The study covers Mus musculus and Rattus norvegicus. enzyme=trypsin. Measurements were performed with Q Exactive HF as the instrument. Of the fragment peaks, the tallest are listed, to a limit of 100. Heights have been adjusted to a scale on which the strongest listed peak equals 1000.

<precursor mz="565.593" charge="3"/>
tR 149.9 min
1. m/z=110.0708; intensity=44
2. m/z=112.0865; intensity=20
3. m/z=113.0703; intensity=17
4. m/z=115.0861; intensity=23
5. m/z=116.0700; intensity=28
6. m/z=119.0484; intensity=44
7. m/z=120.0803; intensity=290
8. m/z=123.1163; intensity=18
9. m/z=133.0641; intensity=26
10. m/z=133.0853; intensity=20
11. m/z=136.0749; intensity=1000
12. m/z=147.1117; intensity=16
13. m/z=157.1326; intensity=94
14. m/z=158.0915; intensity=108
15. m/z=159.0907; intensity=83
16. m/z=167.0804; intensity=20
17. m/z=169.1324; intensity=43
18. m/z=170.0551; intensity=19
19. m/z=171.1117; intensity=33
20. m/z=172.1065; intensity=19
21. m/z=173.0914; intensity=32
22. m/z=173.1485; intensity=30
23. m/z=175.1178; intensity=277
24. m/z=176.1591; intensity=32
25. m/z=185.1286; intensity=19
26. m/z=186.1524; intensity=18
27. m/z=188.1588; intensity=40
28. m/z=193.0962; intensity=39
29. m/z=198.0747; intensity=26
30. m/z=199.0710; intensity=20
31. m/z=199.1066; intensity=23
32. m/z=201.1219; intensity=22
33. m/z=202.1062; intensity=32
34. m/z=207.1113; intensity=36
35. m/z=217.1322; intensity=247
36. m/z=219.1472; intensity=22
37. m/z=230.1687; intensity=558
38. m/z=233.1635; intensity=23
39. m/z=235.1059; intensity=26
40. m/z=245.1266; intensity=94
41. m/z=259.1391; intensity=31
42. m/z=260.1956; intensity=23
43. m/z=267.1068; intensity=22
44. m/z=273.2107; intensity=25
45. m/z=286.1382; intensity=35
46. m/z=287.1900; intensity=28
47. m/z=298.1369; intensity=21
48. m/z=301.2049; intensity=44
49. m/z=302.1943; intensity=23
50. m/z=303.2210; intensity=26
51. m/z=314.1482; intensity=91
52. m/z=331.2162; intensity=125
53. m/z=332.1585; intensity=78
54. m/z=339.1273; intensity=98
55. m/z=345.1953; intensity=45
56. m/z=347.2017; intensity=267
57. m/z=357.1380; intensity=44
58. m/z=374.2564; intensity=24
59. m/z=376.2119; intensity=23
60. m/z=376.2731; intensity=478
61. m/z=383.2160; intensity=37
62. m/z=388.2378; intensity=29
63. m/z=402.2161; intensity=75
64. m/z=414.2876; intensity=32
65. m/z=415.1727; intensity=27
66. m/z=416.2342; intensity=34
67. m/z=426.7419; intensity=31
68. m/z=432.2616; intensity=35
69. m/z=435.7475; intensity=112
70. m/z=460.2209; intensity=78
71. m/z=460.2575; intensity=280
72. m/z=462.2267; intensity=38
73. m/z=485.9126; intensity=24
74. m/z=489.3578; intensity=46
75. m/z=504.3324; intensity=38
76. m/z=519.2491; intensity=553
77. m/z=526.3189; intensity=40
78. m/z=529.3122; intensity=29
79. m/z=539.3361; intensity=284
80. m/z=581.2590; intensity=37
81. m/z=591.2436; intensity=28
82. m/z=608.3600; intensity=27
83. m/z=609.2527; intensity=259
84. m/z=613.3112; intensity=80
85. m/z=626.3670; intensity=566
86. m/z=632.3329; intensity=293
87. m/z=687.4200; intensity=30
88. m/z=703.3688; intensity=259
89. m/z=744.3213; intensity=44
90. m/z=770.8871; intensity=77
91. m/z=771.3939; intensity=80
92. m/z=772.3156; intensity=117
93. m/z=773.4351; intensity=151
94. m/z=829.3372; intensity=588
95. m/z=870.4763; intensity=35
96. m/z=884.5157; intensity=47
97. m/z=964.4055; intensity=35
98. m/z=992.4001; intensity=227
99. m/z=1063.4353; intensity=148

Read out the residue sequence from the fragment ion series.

Precursor m/z = 565.593, charge = 3+, neutral mass = 1693.757 Da.

We read the y series from the C-terminus, starting from water plus a proton (19.018):
y1 175.1178: +156.1000 = R
y3 347.2017: +172.0839 = maybe A + T; order not shown
y4 462.2267: +115.0250 = D
y5 519.2491: +57.0224 = G
y6 632.3329: +113.0838 = L/I
y7 703.3688: +71.0359 = A
MH+ exceeds the last y ion by 991.40, corresponding to unidentified residues

b series, N-terminal end first, starting from the mass of a proton (1.007):
b1 331.2162: +330.2089 = T with the terminal +229.16
b2 460.2575: +129.0413 = E
b3 609.2527: +148.9952 = C(+45.99)
b4 772.3156: +163.0629 = Y
b5 829.3372: +57.0216 = G
b6 992.4001: +163.0629 = Y
b7 1063.4353: +71.0352 = A

Sequence with mass gaps: [+229.1629]-TEC[+45.9877]YGYALGD[172.0839 Da]R. L = Leu or Ile.

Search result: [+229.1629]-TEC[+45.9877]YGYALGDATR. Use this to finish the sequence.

- AT: calculated 172.085, observed 172.0839
Its calculated mass is 1693.764 Da, and the precursor gives 1693.757.

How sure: 99%
Peak assignments: imm. Y 136.0749; b5 829.3372; cleaved tag 230.1687; y5 519.2491; y6 632.3329; b2 460.2575; y1 175.1178; y3 347.2017; b3 609.2527; y7 703.3688; b6 992.4001; b7 1063.4353; b1 331.2162; b4 772.3156; y1-NH3 158.0915; AL-CO internal 157.1326; a4 744.3213; y4 462.2267; a3 581.2590; YA-CO internal 207.1113; a6 964.4055; LGD internal 286.1382; a2 432.2616; LG internal 171.1117; AT internal 173.0914; y2-NH3 259.1391; b3-H2O 591.2436; a1 303.2210; YA internal 235.1059; imm. R-NH3 112.0865; AL internal 185.1286